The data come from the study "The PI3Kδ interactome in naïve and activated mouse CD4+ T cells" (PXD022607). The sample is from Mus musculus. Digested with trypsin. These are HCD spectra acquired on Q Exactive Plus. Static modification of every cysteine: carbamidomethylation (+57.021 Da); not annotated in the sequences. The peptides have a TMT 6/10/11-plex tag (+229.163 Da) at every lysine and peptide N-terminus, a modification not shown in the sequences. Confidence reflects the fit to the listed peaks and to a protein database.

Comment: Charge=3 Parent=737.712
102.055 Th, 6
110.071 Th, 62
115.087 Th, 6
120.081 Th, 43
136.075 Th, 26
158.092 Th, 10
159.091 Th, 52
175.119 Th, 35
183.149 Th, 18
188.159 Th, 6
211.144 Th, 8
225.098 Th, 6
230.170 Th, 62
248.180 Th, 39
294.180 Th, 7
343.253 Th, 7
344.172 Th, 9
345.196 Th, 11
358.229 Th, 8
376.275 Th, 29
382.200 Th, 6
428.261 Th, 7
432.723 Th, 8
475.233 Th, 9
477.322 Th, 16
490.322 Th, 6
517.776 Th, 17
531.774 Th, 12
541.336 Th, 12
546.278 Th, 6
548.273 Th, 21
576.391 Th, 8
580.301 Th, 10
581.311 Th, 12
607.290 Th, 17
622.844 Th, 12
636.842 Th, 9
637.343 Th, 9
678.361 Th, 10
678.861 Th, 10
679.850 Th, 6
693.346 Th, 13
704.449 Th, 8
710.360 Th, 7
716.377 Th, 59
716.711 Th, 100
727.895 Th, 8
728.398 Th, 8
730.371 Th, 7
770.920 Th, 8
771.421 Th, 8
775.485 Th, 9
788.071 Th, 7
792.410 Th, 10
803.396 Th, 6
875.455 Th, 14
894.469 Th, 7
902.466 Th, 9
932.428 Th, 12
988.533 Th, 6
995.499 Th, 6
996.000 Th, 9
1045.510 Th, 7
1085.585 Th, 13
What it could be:
#1 DFN(deam)REGLPLM(ox)VFANWR - high
PTMs: deamidation on N3 and oxidation on M10
Calculated monoisotopic mass: 2210.1145 Da
Bonds covered: 10 of 15
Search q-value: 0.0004
Protein match: Acetyl-CoA carboxylase 1 (Acaca, Q5SWU9)
Position in protein: 2031-2046
Taxon: Mus musculus
Fragment annotation: imm E (102.06), imm F (120.08), y1-17 (158.09), imm W (159.09), y1 (175.12), whole tag (230.17), y2-17 (344.17), b1 (345.20), b4^2 (382.20), b7^2 (531.77), y4 (546.28), b8^2 (580.30), b3 (607.29), b9^2 (636.84), b9^2 iso1 (637.34), y5 (693.35), b10^2 (710.36), prec-64^3 (716.38), prec-64^3 iso1 (716.71), y6 (792.41), y7-64 (875.46), b6-17 (932.43), y8-64 (988.53), b7-17 (1045.51), y9-64 (1085.59)